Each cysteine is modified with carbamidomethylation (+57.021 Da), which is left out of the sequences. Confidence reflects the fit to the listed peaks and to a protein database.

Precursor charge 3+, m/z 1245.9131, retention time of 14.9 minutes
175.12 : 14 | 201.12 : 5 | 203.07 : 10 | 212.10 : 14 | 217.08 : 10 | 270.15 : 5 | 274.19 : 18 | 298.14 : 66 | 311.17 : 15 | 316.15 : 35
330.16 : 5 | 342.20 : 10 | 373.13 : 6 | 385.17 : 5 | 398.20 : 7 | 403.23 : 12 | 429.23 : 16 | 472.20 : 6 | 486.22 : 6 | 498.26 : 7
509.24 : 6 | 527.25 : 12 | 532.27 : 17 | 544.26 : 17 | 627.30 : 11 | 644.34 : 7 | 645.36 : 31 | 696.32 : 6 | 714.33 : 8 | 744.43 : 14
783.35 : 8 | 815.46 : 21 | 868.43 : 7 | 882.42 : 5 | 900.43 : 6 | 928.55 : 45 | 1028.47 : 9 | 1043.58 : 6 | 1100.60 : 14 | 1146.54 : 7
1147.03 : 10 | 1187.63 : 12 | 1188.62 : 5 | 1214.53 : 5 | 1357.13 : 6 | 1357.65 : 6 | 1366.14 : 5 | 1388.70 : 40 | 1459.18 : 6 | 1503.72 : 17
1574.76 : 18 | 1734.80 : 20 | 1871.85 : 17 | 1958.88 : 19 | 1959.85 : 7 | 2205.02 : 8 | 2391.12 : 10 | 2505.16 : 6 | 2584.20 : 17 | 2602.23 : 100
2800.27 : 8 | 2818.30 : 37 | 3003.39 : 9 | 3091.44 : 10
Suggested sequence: DSLLDTSSVSEPNVSFVSHCADSNSGDIAVIEEVR
Assignment confidence: almost certain
Lower-ranked matches: none in contention
Mass error: -1.1 ppm | Share of listed intensity explained: 86% | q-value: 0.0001 | Measured neutral mass: 3734.717 Da | Order not fixed by the main ion series: D1-S2, F16-V17, S23-N24
Explained peaks: 2602.23 -> y24, 298.14 -> b3-H2O, 928.55 -> y8, 1388.70 -> y13, 2818.30 -> y26, 316.15 -> b3, 645.36 -> y5, 815.46 -> y7, 1734.80 -> y16, 1958.88 -> y18, 274.19 -> y2, 1574.76 -> y15, 2584.20 -> y24-H2O, 532.27 -> y4, 1871.85 -> y17, 1503.72 -> y14, 544.26 -> b5, 429.23 -> b4, 311.17 -> internal PNV, 744.43 -> y6, 1100.60 -> y10, 212.10 -> internal PN, 175.12 -> y1, 403.23 -> y3, 1187.63 -> y11, 627.30 -> b6-H2O, 3091.44 -> y29, 342.20 -> internal LLD, 203.07 -> b2, 2391.12 -> y22, 217.08 -> internal DT, 2205.02 -> y20, 714.33 -> b7-H2O, 2800.27 -> y26-H2O, 1146.54 -> y21++, 398.20 -> internal PNVS, 644.34 -> internal PNVSFV, 1459.18 -> y27++, 2505.16 -> y23, 900.43 -> b9-H2O, 1357.13 -> y25-H2O++, 1043.58 -> y9, 330.16 -> internal LDT, 1366.14 -> y25++, 201.12 -> internal SL

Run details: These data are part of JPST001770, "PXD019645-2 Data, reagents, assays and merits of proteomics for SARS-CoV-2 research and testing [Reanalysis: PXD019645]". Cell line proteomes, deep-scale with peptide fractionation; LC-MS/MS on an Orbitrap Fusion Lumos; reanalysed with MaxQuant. Digest: trypsin. Spectra from Orbitrap Fusion Lumos.